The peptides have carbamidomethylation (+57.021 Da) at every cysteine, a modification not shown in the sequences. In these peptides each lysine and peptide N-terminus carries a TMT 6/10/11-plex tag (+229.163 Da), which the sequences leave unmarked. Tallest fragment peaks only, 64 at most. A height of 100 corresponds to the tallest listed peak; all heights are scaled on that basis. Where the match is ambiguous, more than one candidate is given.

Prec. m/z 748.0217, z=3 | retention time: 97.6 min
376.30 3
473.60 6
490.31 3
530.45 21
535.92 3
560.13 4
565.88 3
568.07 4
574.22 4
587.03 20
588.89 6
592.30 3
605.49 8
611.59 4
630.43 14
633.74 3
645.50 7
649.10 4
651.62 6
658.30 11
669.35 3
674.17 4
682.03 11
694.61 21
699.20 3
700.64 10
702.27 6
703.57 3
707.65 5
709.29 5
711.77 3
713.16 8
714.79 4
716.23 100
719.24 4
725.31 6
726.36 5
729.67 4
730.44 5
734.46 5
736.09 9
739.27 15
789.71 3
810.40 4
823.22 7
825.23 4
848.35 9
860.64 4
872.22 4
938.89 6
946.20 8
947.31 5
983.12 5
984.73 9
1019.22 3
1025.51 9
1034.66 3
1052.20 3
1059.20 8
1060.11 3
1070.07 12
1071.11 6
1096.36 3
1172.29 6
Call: TVDESGQLISCSMDDTVR
Certainty: secure
Next best: n/a
Theoretical neutral mass: 2241.0456 Da; Share of listed intensity explained: 27%; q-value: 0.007; Protein match: WD repeat-containing protein 1 (WDR1, O75083); Species: Homo sapiens; Observed mass: 2241.043 Da
Peaks accounted for: 736.09 y6; 823.22 y7; 983.12 y8; 1070.07 y9; 713.16 y12++; 674.17 b4; 946.20 b7; 1059.20 b8; 1172.29 b9; 630.43 b10++; 984.73 b16++; 1025.51 b17-H2O++; 587.03 y5-H2O or b9++; 947.31 b7 isotope; 1060.11 b8 isotope; 1071.11 y9 isotope

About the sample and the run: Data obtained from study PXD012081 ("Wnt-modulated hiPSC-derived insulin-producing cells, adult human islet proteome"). The sample was prepared from Homo sapiens. Conditions of this sample: run type: fraction series; material: hiPSC-derived pancreatic endocrine cells and adult pancreatic islets (mixed in TMT pool); extract: basic pH reversed-phase peptide fraction. Cleaved with trypsin. MS2 spectra: CID, acquired on Orbitrap Fusion. Fragment masses are of low resolution, good to about 0.5 m/z.